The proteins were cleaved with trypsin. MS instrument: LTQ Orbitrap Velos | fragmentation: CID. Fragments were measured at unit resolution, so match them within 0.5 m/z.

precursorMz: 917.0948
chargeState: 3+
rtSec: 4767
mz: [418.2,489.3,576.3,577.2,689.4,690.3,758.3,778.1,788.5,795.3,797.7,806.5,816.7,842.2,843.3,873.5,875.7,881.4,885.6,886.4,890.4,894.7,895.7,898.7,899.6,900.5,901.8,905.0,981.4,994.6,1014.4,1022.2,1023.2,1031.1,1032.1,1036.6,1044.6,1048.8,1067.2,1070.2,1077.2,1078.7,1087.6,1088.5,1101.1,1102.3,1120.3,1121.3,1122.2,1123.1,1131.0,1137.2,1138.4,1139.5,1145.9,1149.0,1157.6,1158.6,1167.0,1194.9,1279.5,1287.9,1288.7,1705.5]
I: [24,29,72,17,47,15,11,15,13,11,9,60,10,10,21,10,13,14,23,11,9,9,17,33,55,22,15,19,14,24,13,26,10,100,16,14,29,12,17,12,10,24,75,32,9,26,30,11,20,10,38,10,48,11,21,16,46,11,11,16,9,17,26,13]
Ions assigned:
mz,ion
418.2,y3
489.3,y4
576.3,y5
577.2,y5 iso1
689.4,y6
690.3,y6 iso1
788.5,y7
806.5,y14 2+
842.2,y15 2+
885.6,y16 2+
981.4,b18 2+
994.6,y18 2+
1022.2,b19-H2O 2+
1031.1,b19 2+
1044.6,y9
1078.7,b20-H2O 2+
1087.6,b20 2+
1102.3,y20 2+
1122.2,b21-H2O 2+
1131.0,b21 2+
1138.4,b11
1139.5,b11 iso1
1145.9,y21 2+
1157.6,b22-H2O 2+
1194.9,b23 2+
What it could be: {"DSEQSSQAM(+15.99)SAPEELVQQVLSAGWR": 0.98}
Modifications: oxidation on M9
Calculated mass: 2748.2661 Da
Precursor mass error: -1.3 ppm
Matched intensity: 57%
Bonds covered: 13 of 24
Observed mass: 2748.263 Da